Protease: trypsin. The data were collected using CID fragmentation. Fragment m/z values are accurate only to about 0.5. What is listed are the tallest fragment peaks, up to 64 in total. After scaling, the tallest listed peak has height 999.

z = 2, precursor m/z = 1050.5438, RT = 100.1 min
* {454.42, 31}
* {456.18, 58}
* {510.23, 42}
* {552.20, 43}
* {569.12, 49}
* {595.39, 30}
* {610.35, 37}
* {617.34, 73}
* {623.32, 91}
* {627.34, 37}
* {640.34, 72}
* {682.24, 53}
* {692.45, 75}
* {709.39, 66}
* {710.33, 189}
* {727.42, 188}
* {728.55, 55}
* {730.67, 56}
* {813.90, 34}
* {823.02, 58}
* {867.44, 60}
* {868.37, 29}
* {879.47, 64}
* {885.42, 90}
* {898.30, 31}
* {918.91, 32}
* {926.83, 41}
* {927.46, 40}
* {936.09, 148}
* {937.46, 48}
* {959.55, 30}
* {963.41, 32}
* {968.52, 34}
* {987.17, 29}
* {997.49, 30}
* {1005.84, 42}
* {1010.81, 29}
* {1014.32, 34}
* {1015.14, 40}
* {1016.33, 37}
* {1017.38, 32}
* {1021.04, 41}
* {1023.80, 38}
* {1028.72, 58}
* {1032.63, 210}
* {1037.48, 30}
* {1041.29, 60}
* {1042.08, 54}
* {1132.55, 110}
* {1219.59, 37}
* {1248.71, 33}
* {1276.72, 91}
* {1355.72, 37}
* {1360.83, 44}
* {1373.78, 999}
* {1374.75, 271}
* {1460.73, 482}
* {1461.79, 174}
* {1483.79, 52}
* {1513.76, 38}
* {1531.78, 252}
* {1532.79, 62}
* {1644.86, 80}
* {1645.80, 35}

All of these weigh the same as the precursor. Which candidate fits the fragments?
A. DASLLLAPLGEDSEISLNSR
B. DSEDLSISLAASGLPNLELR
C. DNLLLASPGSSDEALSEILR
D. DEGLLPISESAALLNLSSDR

C, DNLLLASPGSSDEALSEILR.

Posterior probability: 0.99
Explained peaks: y13 1373.78; y14 1460.73; y13 isotope 1374.75; y15 1531.78; b7-NH3 710.33; b7 727.42; y14 isotope 1461.79; y18 2+ 936.09; y10 1132.55; b6-NH3 623.32; y12 1276.72; y16 1644.86; y5 617.34; b6 640.34; b7-H2O 709.39; y17 2+ 879.47; y15 isotope 1532.79; b4 456.18; y16 2+ 823.02; b7 isotope 728.55; b15 1483.79; y15-H2O 1513.76; y11 2+ 610.35; y13-H2O 1355.72; y11 1219.59; y16 isotope 1645.80; b10 968.52; b11-H2O 1037.48